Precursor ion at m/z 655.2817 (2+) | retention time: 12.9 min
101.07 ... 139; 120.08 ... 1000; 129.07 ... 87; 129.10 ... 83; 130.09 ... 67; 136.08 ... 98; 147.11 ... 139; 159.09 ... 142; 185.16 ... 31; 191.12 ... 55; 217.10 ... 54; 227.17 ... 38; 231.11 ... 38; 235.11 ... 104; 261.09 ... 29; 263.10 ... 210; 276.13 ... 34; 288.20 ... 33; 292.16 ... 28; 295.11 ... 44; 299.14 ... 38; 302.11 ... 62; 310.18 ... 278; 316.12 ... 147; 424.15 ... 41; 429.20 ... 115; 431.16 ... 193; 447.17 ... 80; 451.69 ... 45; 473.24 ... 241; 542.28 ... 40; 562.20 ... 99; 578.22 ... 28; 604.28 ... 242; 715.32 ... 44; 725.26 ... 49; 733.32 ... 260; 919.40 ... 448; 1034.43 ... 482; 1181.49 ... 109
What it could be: {"GAFDWEMYYK": "99%"}
Modified residues: none; Theoretical neutral mass: 1308.5485 Da; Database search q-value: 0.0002; Measured neutral mass: 1308.549 Da
Ions assigned: 147.11 is y1, 310.18 is y2, 473.24 is y3, 604.28 is y4, 733.32 is y5, 919.40 is y6, 1034.43 is y7, 1181.49 is y8, 129.07 is b2, 276.13 is b3, 129.10 is y1-H2O, 130.09 is y1-NH3, 292.16 is y2-H2O, 451.69 is y6-NH3^2, 101.07 is a2, 235.11 is internal FD-CO, 261.09 is internal EM, 263.10 is internal FD, 295.11 is internal MY, 302.11 is internal DW, 424.15 is internal EMY, 431.16 is internal DWE, 447.17 is internal WEM, 562.20 is internal DWEM, 578.22 is internal FDWE, 120.08 is imm. F, 136.08 is imm. Y, 159.09 is imm. W

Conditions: Recorded for this sample: material: cells. The protein sample was treated with trypsin for digestion. Source instrument: Orbitrap Fusion Lumos.